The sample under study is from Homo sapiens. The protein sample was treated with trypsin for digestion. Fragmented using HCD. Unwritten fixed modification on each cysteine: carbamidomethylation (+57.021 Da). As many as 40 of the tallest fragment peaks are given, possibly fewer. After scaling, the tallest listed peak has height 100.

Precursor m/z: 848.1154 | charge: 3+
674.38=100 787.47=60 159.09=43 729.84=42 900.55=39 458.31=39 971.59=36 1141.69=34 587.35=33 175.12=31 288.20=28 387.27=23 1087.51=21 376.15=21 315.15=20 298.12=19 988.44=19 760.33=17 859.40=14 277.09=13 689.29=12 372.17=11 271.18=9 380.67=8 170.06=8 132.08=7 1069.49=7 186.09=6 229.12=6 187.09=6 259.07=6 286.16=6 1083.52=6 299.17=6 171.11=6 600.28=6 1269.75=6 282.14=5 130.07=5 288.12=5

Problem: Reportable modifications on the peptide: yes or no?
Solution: Yes. On the peptide: oxidation on M1.

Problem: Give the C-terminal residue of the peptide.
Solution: Residue: arginine (R).

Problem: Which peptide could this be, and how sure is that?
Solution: M[+15.9949]EVGQQAVEVWQGLALLSEAVLR, probability 0.99

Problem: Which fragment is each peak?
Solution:
- W immonium, 159.09
- internal AV, 171.11
- y1, 175.12
- internal GQ, 186.09
- internal EV, 229.12
- b2-H2O, 259.07
- y2-NH3, 271.18
- b2, 277.09
- internal VW, 286.16
- internal SEA, 288.12
- y2, 288.20
- internal QAV, 299.17
- internal WQ, 315.15
- internal WQG, 372.17
- b3, 376.15
- y3, 387.27
- y4, 458.31
- y5, 587.35
- y6, 674.38
- b6, 689.29
- b7, 760.33
- y7, 787.47
- b8, 859.40
- y8, 900.55
- y9, 971.59
- b9, 988.44
- b10-H2O, 1069.49
- b10, 1087.51
- y11, 1141.69
- y12, 1269.75